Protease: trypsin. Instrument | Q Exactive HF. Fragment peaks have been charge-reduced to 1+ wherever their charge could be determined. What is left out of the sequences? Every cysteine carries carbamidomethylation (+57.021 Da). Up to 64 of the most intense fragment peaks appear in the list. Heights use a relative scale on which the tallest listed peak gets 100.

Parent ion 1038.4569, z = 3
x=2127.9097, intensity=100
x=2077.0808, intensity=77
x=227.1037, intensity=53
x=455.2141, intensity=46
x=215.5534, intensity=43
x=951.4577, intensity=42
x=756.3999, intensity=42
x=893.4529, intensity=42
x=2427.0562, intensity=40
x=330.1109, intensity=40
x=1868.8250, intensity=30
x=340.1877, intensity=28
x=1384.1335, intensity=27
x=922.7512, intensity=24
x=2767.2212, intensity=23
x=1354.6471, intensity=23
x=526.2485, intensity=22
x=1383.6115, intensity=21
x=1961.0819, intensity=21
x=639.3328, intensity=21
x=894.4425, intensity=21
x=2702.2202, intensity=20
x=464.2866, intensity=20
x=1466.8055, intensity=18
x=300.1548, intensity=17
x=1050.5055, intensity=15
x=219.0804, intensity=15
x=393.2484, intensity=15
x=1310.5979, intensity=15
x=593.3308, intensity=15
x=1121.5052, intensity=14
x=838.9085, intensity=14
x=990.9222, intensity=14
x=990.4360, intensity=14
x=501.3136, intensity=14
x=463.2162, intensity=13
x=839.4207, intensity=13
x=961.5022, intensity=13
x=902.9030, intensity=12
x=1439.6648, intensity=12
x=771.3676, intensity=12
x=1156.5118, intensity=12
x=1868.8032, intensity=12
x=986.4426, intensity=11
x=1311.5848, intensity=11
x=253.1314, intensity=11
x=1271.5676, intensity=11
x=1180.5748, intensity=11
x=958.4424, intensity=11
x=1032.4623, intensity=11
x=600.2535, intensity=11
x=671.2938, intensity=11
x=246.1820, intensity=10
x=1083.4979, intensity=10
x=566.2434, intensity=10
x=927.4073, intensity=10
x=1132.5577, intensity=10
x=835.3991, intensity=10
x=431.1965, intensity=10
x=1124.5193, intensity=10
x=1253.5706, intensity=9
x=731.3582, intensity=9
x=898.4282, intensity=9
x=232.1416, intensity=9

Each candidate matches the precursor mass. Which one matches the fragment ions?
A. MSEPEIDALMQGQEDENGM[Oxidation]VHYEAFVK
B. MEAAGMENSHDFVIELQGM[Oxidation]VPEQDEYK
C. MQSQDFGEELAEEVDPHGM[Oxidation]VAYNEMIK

Answer: A (MSEPEIDALMQGQEDENGM[Oxidation]VHYEAFVK). The b and y ion matches total 15 for A, 0 for B and 2 for C.

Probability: 98%
Labelled peaks:
b2 219.0804
y2 246.1820
int(IDA) 300.1548
b3-H2O 330.1109
int(PEI) 340.1877
y3 393.2484
int(DALM) 431.1965
int(PEID) 455.2141
y4 464.2866
int(PEIDA) 526.2485
y5 593.3308
int(PEIDAL) 639.3328
y6 756.3999
y7 893.4529
y24+++ 922.7512
b9 986.4426
y17-NH3++ 990.4360
p-H2O+++ 1032.4623
y20-CH4SO++ 1124.5193
y20++ 1156.5118
y11 1310.5979
y24++ 1383.6115
y12 1439.6648
y16 1868.8032
y18 2127.9097
y21 2427.0562